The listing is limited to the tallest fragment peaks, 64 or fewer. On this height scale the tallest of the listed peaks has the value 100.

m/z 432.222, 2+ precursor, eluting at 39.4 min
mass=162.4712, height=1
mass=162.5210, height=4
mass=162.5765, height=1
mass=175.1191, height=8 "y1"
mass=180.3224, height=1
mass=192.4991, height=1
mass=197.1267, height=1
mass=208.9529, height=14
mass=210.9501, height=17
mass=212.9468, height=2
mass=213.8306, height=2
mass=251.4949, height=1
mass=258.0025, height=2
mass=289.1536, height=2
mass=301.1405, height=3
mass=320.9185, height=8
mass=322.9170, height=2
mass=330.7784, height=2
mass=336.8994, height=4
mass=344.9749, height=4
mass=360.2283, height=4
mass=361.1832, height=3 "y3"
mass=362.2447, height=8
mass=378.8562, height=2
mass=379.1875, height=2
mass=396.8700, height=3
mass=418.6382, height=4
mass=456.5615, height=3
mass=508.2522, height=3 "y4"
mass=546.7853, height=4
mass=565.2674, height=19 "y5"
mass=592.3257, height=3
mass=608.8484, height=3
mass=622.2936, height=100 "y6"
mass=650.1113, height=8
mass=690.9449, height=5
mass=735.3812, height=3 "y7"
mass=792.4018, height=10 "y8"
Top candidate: AGLGGFADR
Est. probability: 99%
Modifications: none
Theoretical neutral mass: 862.4297 Da
Bonds covered: 7 of 8
From protein: Ras/Rap GTPase-activating protein SynGAP-like isoform X1 (LOC113059259, A0A6P6LFQ3)
Protein positions: 780-788
Precursor neutral mass: 862.429 Da
Order not fixed by the main ion series: A7-D8

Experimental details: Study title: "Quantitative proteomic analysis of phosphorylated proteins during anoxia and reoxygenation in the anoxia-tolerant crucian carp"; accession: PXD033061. The biological source of the sample is Carassius carassius. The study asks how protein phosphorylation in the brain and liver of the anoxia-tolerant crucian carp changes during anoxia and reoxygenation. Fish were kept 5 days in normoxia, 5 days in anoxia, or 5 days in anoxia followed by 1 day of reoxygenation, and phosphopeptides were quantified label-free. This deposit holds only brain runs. Experimental condition: material: brain; extract: phosphopeptides (TiO2 enrichment). Protease for the digest: trypsin. Spectrometer: Q Exactive.